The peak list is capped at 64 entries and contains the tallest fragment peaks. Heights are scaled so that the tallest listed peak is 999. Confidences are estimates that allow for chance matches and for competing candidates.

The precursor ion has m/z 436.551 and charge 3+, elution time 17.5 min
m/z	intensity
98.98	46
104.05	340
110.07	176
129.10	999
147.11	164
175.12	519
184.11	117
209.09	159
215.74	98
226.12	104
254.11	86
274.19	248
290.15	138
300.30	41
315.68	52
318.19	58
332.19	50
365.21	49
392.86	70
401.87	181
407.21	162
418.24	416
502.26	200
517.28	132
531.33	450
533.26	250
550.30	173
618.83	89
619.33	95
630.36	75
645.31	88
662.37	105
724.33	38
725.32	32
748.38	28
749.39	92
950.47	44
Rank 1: NKDSNSMIKDR
Match probability: 0.98
Modified residues: none; Protein match: Lymphocyte-specific helicase (Hells, Q60848); Species: Mus musculus; Order not shown by the fragments: N1-K2, S4-N5
Fragment ions: {"Imm-M": 104.05, "y1": 175.12, "b2-17": 226.12, "y2": 290.15, "y3": 418.24, "y4": 531.33, "y9^2+": 533.26, "y5": 662.37, "y6": 749.39, "y8": 950.47}

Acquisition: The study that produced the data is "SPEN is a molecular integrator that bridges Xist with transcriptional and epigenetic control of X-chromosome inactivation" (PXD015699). The sample material stems from Mus musculus. Experimental condition: material: nuclear extract; extract: GFP-trap immunoprecipitate. Digestion of the proteins employed trypsin. Spectra were acquired by HCD fragmentation; the instrument was Q Exactive HF-X.